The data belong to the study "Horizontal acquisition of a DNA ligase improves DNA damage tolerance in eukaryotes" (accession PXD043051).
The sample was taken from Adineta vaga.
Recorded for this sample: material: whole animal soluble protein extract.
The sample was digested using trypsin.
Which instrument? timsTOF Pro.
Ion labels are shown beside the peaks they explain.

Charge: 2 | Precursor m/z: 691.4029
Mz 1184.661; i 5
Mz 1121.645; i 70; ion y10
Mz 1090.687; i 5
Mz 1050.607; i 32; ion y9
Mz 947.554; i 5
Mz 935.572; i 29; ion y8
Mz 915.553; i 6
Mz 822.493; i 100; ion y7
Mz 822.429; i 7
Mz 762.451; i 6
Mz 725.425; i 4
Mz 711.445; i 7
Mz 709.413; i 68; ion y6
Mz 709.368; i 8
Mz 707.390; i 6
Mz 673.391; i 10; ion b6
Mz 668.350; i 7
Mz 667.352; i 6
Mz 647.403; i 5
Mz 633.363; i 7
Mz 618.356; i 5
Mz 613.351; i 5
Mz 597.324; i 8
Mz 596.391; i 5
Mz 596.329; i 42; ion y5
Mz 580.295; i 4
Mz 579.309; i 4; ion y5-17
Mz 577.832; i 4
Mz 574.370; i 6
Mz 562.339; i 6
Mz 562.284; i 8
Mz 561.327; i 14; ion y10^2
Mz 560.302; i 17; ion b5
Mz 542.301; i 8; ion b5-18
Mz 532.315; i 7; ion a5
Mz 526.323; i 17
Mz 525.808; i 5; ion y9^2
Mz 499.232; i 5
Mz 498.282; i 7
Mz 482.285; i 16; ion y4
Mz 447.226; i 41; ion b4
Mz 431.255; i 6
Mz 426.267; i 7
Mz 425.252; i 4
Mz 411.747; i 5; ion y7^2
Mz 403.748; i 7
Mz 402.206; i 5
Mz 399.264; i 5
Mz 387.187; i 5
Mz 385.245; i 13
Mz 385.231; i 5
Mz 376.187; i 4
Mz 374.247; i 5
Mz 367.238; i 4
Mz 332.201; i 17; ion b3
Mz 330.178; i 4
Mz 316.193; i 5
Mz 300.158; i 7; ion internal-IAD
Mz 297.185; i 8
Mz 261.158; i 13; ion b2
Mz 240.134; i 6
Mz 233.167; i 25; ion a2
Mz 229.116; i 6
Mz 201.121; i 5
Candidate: FIADILINGLHR, probability 0.99
Modifications: none | Elemental formula: C64H104N18O16 | Monoisotopic mass: 1380.7878 Da | Error: +2.5 ppm | Cleavages seen: 7 of 11 | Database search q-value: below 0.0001 | Stretches of unproven order: F1-I2, G9-R12